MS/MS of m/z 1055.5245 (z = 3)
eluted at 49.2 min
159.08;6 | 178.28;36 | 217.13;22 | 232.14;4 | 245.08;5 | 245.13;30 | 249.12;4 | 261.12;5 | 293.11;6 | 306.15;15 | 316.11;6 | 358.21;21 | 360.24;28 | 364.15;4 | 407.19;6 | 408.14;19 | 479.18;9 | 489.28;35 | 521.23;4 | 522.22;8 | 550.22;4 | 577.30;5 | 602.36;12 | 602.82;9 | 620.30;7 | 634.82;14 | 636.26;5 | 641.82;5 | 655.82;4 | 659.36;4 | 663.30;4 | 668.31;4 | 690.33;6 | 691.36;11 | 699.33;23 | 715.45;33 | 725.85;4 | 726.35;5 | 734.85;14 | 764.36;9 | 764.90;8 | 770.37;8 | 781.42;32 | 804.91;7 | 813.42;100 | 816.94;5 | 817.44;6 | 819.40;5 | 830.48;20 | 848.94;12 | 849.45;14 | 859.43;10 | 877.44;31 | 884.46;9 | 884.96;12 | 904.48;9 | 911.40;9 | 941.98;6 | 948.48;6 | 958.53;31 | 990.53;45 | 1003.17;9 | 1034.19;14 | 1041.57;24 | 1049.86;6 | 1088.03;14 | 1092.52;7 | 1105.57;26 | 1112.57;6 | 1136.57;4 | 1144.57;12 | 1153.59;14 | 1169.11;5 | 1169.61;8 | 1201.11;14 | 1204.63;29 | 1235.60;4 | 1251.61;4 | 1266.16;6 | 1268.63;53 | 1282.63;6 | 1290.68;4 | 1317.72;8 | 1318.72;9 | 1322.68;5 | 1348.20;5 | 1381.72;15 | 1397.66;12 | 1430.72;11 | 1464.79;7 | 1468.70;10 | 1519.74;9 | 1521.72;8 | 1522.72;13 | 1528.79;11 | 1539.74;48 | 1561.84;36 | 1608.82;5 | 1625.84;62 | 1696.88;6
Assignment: SAFTDNKLLYEDAAPFLYM[Oxidation]QDLIEGRK (confidence 99%)
Precursor error: -0.6 ppm | Matched intensity: 89% | Observed mass: 3163.552 Da | Stretches of unproven order: S1-A2, G25-K27
Ions assigned: 813.42 = y13^2, 1625.84 = y13, 1268.63 = y10, 1539.74 = b14, 990.53 = b9, 1561.84 = y13-CH4SO, 489.28 = y4, 715.45 = y6, 781.42 = y13-CH4SO^2, 958.53 = y8, 877.44 = b8, 245.13 = PF internal, 1204.63 = y10-CH4SO, 360.24 = y3, 1105.57 = y9, 1041.57 = y9-CH4SO, 699.33 = b12^2, 217.13 = PF-CO internal, 358.21 = PFL internal, 830.48 = y7, 408.14 = YED internal, 1381.72 = y11, 306.15 = b3, 849.45 = a8, 1153.59 = b10, 1034.19 = precursor-CH4SO^3, 1088.03 = y18^2, 634.82 = y10^2, 1201.11 = y20^2, 734.85 = b13^2, 1522.72 = b14-NH3, 1144.57 = y19^2, 602.36 = y5, 884.96 = y15^2 iso1, 848.94 = y14^2, 1397.66 = b12, 691.36 = y11^2, 1528.79 = y12, 1468.70 = b13, 859.43 = b8-H2O, 764.36 = b7, 479.18 = YEDA internal, 602.82 = y10-CH4SO^2, 1318.72 = y11-CH4SO iso1, 884.46 = y15^2, 1317.72 = y11-CH4SO, 1169.61 = y20-CH4SO^2 iso1, 764.90 = y12^2, 1521.72 = b14-H2O, 522.22 = b5, 770.37 = b14^2, 804.91 = y13-NH3^2, 1464.79 = y12-CH4SO, 690.33 = b12-H2O^2, 1282.63 = b11, 1696.88 = y14, 159.08 = b2, 1049.86 = precursor-NH3^3, 817.44 = y14-CH4SO^2 iso1, 293.11 = YE internal, 941.98 = y16^2, 1112.57 = y19-CH4SO^2, 407.19 = b4, 316.11 = EDA internal, 636.26 = b6, 245.08 = ED internal, 816.94 = y14-CH4SO^2, 1608.82 = y13-NH3, 577.30 = b10^2, 641.82 = b11^2, 1169.11 = y20-CH4SO^2, 726.35 = b13-NH3^2, 364.15 = FTD internal, 1136.57 = b10-NH3, 668.31 = PFLYM[Oxidation] internal, 725.85 = b13-H2O^2, 1251.61 = y10-NH3, 249.12 = FT internal, 659.36 = y11-CH4SO^2, 521.23 = LYED internal

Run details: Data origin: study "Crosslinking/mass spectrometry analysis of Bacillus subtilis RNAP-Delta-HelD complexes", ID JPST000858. Sample details: organism: Bacillus subtilis; material: purified RNA polymerase complex; genotype: RNAP from helD and rpoE (delta) deletion strain; treatment: delta and HelD added; extract: SEC-enriched crosslinked peptides; fraction: SEC fraction 6. The digestion used trypsin. Instrument used: Orbitrap Fusion Lumos.